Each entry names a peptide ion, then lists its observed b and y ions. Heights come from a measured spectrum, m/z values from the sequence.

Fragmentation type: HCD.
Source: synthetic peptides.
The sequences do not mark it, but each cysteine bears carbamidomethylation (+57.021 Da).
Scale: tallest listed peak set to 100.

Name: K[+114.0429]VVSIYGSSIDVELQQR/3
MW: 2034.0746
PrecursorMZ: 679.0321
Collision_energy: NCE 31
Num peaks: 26
175.119 9 y1
303.178 12 y2
342.214 6 b2
386.719 1 y6²⁺
402.734 3 b6²⁺
431.236 30 y3
441.282 11 b3
474.761 2 b8²⁺
500.775 6 y8²⁺
528.314 6 b4
544.320 39 y4
632.333 4 b11²⁺
641.398 36 b5
673.363 63 y5
772.431 36 y6
804.461 17 b6
861.483 10 b7
887.458 100 y7
948.515 6 b8
1000.542 18 y8
1035.547 11 b9
1087.574 6 y9
1148.631 1 b10
1174.606 2 y10
1231.628 3 y11
1263.658 5 b11

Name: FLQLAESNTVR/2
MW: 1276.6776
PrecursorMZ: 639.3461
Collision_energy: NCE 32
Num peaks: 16
175.119 11 y1
261.160 25 b2
274.187 4 y2
375.235 4 y3
388.698 1 y7²⁺
389.218 37 b3
489.278 7 y4
502.302 4 b4
509.270 2 y9²⁺
573.340 2 b5
576.310 39 y5
705.353 48 y6
776.390 100 y7
889.474 85 y8
1017.532 47 y9
1130.616 3 y10

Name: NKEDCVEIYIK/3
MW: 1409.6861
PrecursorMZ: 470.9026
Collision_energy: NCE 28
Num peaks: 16
147.113 19 y1
260.197 21 y2
268.676 1 y4²⁺
324.126 12 b5²⁺
372.188 3 b3
423.260 29 y3
438.182 3 b7²⁺
487.215 12 b4
536.344 45 y4
647.245 64 b5
648.829 6 y10²⁺
665.387 100 y5
746.314 14 b6
764.455 16 y6
875.356 9 b7
988.440 3 b8

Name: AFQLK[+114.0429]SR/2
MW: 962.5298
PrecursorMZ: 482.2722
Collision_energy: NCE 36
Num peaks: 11
175.119 15 y1
219.113 17 b2
262.151 27 y2
347.171 10 b3
373.219 2 y5²⁺
460.255 1 b4
504.289 57 y3
617.373 100 y4
702.393 1 b5
745.432 97 y5
892.500 4 y6

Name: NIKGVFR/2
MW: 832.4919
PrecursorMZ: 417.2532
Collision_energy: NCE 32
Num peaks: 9
175.119 12 y1
228.134 5 b2
303.690 17 y5²⁺
322.187 5 y2
360.232 5 y6²⁺
421.256 6 y3
478.277 83 y4
606.372 100 y5
719.456 3 y6

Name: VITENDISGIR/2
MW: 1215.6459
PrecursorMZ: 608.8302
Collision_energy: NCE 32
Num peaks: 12
175.119 5 y1
213.160 20 b2
314.207 4 b3
345.224 4 y3
432.257 14 y4
502.754 3 y9²⁺
545.341 15 y5
660.367 9 y6
774.410 32 y7
903.453 21 y8
1004.501 100 y9
1117.585 4 y10

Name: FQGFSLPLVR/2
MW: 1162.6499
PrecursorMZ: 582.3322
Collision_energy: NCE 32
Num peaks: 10
175.119 6 y1
274.187 1 y2
276.134 29 b2
333.156 12 b3
484.324 27 y4
597.408 7 y5
684.440 27 y6
831.509 11 y7
888.530 100 y8
1016.589 2 y9